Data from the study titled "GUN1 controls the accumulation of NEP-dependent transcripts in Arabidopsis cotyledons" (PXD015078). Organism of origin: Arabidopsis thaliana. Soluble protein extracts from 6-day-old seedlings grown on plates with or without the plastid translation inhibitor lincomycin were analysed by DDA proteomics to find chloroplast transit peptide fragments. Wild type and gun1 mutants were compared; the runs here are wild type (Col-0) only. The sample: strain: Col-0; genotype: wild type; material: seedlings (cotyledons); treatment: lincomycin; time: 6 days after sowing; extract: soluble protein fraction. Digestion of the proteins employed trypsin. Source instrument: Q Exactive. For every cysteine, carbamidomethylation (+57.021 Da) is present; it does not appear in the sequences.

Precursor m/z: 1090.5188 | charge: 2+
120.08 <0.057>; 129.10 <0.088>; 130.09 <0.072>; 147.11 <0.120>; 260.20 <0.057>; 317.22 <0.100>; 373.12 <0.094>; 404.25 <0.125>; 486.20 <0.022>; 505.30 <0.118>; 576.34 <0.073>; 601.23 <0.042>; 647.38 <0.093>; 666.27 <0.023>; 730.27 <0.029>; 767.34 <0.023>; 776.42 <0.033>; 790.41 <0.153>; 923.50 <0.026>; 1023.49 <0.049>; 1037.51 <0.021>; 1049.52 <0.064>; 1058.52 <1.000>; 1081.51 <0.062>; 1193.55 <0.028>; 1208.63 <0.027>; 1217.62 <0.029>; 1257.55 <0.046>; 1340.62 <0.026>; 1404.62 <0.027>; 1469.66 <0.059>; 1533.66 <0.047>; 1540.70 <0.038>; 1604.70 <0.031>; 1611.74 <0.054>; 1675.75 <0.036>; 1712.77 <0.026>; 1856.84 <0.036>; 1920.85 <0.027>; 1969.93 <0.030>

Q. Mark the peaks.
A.
m/z 147.11: y(1) +K
m/z 260.20: y(2) +L
m/z 317.22: y(3) +G
m/z 404.25: y(4) +S
m/z 505.30: y(5) +T
m/z 576.34: y(6) +A
m/z 647.38: y(7) +A
m/z 776.42: y(8) +E
m/z 923.50: y(9) +F
m/z 1208.63: y(11) +RE
m/z 790.41: y(14)++ +EIE
m/z 373.12: b(3) +[-17.0265]-QNM[+15.9949]
m/z 486.20: b(4) +L
m/z 601.23: b(5) +D
m/z 730.27: b(6) +E
m/z 1257.55: b(10)
m/z 1404.62: b(11) +F
m/z 1533.66: b(12) +E
m/z 767.34: b(12)++
m/z 1604.70: b(13) +A
m/z 1675.75: b(14) +A
m/z 1920.85: b(17) +TSG
m/z 129.10: y(1)-H2O
m/z 130.09: y(1)-NH3
m/z 666.27: b(6)-CH4SO
m/z 1193.55: b(10)-CH4SO
m/z 1340.62: b(11)-CH4SO
m/z 1469.66: b(12)-CH4SO
m/z 1540.70: b(13)-CH4SO
m/z 1611.74: b(14)-CH4SO
m/z 1856.84: b(17)-CH4SO
m/z 1969.93: b(18)-CH4SO
m/z 1058.52: prec-CH4SO++
m/z 1081.51: prec-H2O++
m/z 120.08: imm. F

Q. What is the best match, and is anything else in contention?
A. [-17.0265]-QNM[+15.9949]LDEIEREFEAATSGLK
Confidence: 0.99